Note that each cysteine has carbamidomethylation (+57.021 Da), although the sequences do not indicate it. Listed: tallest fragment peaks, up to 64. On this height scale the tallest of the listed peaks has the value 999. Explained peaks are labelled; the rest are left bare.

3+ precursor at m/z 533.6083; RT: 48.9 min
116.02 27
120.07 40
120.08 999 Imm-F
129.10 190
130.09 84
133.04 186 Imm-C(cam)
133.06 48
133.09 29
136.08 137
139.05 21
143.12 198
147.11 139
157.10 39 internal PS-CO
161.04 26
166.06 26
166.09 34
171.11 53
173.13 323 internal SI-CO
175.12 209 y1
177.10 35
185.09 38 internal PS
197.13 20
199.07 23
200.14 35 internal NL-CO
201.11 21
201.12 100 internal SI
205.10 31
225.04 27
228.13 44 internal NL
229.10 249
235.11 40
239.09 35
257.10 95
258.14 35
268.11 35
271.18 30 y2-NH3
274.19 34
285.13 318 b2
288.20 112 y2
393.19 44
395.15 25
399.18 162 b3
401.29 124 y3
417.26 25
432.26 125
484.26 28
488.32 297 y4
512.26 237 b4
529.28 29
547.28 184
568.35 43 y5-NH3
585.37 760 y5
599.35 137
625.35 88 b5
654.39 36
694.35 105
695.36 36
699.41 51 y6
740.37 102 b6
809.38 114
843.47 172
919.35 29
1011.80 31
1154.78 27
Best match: FHNLIDCNPSIIR 0.50; else FHNIIDCNPSIIR 0.50

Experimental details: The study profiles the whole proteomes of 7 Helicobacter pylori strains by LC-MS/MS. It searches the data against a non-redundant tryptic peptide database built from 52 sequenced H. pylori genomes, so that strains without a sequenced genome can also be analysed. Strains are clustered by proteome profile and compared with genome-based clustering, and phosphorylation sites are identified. Conditions of this sample: organism: Helicobacter pylori. The protease used was trypsin.